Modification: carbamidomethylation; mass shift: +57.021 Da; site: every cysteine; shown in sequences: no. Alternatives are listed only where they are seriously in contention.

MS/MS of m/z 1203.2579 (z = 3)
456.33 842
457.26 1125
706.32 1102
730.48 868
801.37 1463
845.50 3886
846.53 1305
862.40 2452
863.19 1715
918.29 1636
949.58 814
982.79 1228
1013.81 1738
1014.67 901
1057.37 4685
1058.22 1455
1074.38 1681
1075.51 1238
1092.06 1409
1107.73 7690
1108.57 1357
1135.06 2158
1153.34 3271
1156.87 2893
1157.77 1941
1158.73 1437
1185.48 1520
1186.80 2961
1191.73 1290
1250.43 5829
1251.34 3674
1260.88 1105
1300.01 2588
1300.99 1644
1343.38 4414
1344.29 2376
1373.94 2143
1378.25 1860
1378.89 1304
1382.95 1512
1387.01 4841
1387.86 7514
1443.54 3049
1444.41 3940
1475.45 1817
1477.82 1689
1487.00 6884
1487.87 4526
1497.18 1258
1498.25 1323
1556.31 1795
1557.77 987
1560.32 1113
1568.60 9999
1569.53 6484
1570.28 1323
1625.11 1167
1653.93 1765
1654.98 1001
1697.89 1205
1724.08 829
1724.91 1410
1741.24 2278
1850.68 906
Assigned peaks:
* 845.50 = y8
* 1724.08 = y16
* 862.40 = y16^2
* 1013.81 = y19^2 +SSQ
* 1057.37 = y20^2 +S
* 1107.73 = y21^2 +T
* 1156.87 = y22^2 +V
* 1250.43 = y24^2 +VS
* 1300.01 = y25^2 +V
* 1343.38 = y26^2 +S
* 1387.01 = y27^2 +S
* 1443.54 = y28^2 +L
* 1487.00 = y29^2 +S
* 1568.60 = y30^2 +Y
* 1625.11 = y31^2 +L
* 706.32 = b7-NH3
* 1191.73 = y23-H2O^2 or b12-NH3
* 1477.82 = b15-H2O or y29-H2O^2
* 846.53 = y8 iso1
Hits:
1. QSSGLYSLSSVVSVTSSSQPVTCNVAHPATNTKVD (confidence 90%)
Molecular formula: C151H247N43O57S | Theoretical neutral mass: 3606.7472 Da | Error: +1.3 ppm | Peptide ends: one end was not made by the enzyme | Order not fixed by the main ion series: Q1-G4, V12-S13, S17-Q19, P20-H27, P28-D35

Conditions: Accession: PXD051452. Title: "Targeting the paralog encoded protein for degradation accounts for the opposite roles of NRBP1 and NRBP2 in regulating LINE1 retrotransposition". The sample was obtained from Homo sapiens. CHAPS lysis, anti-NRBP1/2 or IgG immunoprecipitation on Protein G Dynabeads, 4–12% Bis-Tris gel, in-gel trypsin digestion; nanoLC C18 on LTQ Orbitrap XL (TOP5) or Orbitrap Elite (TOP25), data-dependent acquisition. Conditions of this sample: strain: MCF-7; material: cells; extract: immunoprecipitate, in-gel trypsin digest. Peptides were generated by digestion with trypsin. Fragments were measured at unit resolution, so match them within 0.5 m/z.